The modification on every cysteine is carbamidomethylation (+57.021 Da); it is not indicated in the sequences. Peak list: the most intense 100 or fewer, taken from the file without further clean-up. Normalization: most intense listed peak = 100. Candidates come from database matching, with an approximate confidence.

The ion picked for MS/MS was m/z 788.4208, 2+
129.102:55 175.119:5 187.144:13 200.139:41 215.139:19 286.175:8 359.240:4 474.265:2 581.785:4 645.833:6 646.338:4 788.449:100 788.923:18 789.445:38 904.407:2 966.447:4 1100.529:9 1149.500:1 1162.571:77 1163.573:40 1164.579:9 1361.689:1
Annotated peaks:
175.119 → y1
359.240 → y3
474.265 → y4
966.447 → y8
1162.571 → y10
581.785 → y10^2+
645.833 → y11^2+
1361.689 → y12
215.139 → b2
286.175 → b3
187.144 → a2
200.139 → internal AK
646.338 → y11^2+ 13C
1163.573 → y10 13C
1164.579 → y10 13C2
Top candidate: TLAKPVTEFDDALR
ID confidence: 50%
Other contenders: TIAKPVTEFDDALR (confidence 50%)
Leucine and isoleucine cannot be told apart here.
Neutral mass: 1574.827 Da

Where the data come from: The sample originates from Pseudomonas putida KT2440. Experimental condition: strain: PaW85 (KT2440 isogenic); material: whole cells; genotype: rluA deletion; medium: M9 glucose + casamino acids; time: mid-log phase. Digest: trypsin. Instrument: LTQ Orbitrap XL.